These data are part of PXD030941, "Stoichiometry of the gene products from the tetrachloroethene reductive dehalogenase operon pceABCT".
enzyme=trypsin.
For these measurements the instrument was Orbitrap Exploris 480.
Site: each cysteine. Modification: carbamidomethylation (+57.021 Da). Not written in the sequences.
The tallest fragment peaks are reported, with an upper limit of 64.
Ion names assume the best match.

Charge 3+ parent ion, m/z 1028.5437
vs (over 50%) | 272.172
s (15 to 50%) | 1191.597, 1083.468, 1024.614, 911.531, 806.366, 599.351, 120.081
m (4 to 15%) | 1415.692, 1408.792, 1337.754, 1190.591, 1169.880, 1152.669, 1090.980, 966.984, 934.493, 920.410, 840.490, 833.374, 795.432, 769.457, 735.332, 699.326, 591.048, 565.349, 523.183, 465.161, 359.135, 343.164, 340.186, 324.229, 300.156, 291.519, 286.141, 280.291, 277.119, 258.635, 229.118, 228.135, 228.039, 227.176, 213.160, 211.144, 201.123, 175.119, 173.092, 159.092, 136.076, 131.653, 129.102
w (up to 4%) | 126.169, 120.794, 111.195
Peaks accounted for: 120.081 -> b2-H2O++, 175.119 -> y1+, 211.144 -> internal-PL, 213.160 -> internal-IV, 227.176 -> internal-II, 272.172 -> y2+, 599.351 -> y5+, 735.332 -> b6+, 769.457 -> y7+, 806.366 -> b7+, 840.490 -> y8+, 911.531 -> y9+, 1024.614 -> y10+, 1152.669 -> y11+, 1337.754 -> y13+, 1408.792 -> y14+, 1415.692 -> b13+
Possible sequences:
1) KQEDSFAPLAAEQLFANAQIAAGIIVDPR, 90%
PTMs: none; Chemical formula: C138H219N37O43; Monoisotopic mass: 3082.6087 Da; Error: +0.2 ppm; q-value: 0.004; Residues whose order the peaks leave open: K1-F6, P8-Q13, L14-F15, N17-A18, G23-I24, I25-D27